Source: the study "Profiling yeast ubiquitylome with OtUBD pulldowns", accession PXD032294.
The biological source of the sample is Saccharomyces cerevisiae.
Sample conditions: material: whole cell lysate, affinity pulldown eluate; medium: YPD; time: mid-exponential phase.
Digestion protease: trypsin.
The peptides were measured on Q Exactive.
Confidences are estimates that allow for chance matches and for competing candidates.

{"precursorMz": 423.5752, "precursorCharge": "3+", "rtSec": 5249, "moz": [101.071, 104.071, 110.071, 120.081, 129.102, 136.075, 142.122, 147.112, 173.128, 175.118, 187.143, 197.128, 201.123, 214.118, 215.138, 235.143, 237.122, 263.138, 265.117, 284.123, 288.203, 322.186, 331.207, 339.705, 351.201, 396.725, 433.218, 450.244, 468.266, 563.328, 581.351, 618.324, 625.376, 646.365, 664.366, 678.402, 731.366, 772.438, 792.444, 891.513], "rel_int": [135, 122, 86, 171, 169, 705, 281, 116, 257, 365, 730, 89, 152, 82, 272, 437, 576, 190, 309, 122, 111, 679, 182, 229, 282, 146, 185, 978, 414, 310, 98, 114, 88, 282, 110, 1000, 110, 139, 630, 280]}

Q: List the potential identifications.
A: ITYVNPLHGVR
Estimated confidence: 0.99

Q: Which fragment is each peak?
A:
175.118 y1
331.207 y3
468.266 y4
581.351 y5
678.402 y6
339.705 y6 2+
792.444 y7
396.725 y7 2+
891.513 y8
215.138 b2
197.128 b2-H2O
187.143 a2
214.118 int. VN
235.143 int. YV-CO
237.122 int. TY-CO
263.138 int. YV
265.117 int. TY
110.071 H immonium
136.075 Y immonium

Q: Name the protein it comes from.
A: Histone-lysine N-methyltransferase SET5 (SET5, P38890), residues 400 to 410.

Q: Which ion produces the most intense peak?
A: The ion y6 gives the peak at m/z 678.402; it corresponds to the last 6 residues (PLHGVR), charge 1+.